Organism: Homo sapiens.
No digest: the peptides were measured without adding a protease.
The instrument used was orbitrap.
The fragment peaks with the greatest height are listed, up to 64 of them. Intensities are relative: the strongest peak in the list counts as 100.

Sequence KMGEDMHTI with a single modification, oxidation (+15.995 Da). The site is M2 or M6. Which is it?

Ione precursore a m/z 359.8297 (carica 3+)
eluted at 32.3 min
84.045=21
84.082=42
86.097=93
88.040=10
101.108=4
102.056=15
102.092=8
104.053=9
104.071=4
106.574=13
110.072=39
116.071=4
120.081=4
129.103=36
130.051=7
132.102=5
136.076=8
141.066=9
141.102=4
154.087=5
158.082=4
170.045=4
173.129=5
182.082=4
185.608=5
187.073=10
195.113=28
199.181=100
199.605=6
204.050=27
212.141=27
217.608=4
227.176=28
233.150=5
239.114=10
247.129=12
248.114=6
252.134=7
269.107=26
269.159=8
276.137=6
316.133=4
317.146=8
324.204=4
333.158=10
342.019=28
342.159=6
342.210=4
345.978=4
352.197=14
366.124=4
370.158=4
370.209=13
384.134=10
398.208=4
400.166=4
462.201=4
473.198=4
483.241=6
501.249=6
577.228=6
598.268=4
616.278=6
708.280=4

Judged by b3 at 333.158, y4 at 501.249 and y5 at 616.278, the fit is to M2 and not to M6. The site is M2, that is, KM(+15.99)GEDMHTI.

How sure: secure
Ion assignments:
- 132.102: y1
- 233.150: y2
- 370.209: y3
- 185.608: y3 2+
- 501.249: y4
- 616.278: y5
- 276.137: b2
- 333.158: b3
- 462.201: b4
- 577.228: b5
- 352.197: y3-H2O
- 483.241: y4-H2O
- 598.268: y5-H2O
- 212.141: b2-CH4SO
- 269.159: b3-CH4SO
- 316.133: b3-NH3
- 101.108: a1
- 370.158: MHT internal
- 384.134: DMH internal
- 84.045: imm(E-H2O)
- 84.082: imm(K-NH3)
- 86.097: imm(L/I)
- 88.040: imm(D)
- 102.056: imm(E)
- 104.053: imm(M)
- 110.072: imm(H)